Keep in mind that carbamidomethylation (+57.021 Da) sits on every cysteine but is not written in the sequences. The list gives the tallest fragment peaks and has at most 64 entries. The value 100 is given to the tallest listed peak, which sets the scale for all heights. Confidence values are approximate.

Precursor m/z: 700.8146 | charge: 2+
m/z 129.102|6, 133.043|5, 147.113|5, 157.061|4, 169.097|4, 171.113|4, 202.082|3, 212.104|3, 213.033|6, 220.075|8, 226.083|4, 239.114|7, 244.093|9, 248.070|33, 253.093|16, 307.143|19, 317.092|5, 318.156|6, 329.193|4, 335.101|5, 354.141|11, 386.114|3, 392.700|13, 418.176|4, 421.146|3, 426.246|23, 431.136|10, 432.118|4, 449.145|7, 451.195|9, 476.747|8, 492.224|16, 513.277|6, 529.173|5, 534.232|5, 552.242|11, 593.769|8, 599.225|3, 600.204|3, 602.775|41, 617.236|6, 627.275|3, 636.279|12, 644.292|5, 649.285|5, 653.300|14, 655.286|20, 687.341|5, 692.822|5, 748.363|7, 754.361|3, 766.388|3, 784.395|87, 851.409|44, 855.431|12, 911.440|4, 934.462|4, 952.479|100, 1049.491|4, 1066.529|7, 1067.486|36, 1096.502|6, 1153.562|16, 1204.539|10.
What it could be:
1. SCSNPAPSSSPPGR (firm)
Modifications: only the fixed ones; Chemical formula: C55H89N19O22S; Monoisotopic mass: 1399.6150 Da; Error: -0.3 ppm; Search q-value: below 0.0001; Observed mass: 1399.615 Da; Residues whose order the peaks leave open: S1-C2, P12-R14
Labelled peaks: 329.193 -> y3+, 426.246 -> y4+, 513.277 -> y5+, 687.341 -> y7+, 784.395 -> y8+, 392.700 -> y8++, 855.431 -> y9+, 952.479 -> y10+, 476.747 -> y10++, 1066.529 -> y11+, 1153.562 -> y12+, 248.070 -> b2+, 335.101 -> b3+, 449.145 -> b4+, 617.236 -> b6+, 766.388 -> y8-H2O+, 317.092 -> b3-H2O+, 431.136 -> b4-H2O+, 432.118 -> b4-NH3+, 529.173 -> b5-NH3+, 599.225 -> b6-H2O+, 600.204 -> b6-NH3+, 220.075 -> a2+, 169.097 -> int PA, 202.082 -> int SN, 212.104 -> int NP, 133.043 -> C(cam) immonium

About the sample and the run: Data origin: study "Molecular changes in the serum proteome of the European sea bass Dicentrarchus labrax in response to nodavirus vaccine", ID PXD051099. This sample is of Dicentrarchus labrax origin. Experimental condition: material: blood serum. Enzyme used for proteolysis: trypsin. Spectrometer: Orbitrap Exploris 480.